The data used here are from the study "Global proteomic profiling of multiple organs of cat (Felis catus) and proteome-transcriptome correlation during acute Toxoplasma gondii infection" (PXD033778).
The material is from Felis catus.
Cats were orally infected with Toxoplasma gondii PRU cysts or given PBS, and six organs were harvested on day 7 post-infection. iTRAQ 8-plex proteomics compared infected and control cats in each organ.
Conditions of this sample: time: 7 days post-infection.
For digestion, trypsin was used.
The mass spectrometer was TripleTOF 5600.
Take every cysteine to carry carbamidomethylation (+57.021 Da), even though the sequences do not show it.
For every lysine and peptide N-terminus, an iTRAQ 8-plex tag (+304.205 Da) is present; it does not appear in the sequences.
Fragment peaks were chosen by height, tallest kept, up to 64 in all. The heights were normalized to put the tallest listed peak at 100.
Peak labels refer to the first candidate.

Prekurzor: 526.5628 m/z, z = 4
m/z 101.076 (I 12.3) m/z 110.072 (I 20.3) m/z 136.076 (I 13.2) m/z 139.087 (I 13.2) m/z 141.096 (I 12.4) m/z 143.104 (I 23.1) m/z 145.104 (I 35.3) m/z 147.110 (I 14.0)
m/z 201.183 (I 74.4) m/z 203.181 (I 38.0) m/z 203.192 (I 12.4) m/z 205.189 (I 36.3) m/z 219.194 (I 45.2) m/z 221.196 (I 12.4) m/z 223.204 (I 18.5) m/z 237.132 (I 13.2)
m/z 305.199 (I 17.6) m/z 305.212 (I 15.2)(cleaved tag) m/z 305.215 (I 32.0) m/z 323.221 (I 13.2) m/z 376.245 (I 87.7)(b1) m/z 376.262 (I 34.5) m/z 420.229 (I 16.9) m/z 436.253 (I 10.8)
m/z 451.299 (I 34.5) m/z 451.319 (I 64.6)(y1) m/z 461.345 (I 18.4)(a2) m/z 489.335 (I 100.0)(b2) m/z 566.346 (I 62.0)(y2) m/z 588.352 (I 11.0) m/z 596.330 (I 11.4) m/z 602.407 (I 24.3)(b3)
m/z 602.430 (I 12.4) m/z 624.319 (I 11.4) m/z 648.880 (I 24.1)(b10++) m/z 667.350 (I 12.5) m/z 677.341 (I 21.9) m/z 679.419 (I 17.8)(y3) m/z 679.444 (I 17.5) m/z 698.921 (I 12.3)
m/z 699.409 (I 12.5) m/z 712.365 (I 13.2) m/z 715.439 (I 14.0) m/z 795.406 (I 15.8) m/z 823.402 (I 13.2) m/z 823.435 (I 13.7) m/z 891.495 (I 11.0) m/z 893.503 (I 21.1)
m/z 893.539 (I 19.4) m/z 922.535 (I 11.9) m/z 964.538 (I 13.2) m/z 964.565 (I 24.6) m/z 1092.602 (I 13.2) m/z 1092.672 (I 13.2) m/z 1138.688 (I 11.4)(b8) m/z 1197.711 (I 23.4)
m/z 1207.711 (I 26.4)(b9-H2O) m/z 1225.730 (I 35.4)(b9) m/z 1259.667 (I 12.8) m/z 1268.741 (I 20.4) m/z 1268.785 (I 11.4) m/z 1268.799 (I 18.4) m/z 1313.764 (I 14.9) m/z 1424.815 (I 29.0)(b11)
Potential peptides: {"AIIPRPEGSAQLDK": "99%"}
Molecular formula: C79[13C]14H159N25[15N]2O27
Share of listed intensity explained: 35%
Backbone bonds with an ion: 9 of 13
From protein: Rho GTPase activating protein 10 (ARHGAP10, A0ABI7Y7Q4)
Observed mass: 2102.222 Da
Order taken from the database: P4-G8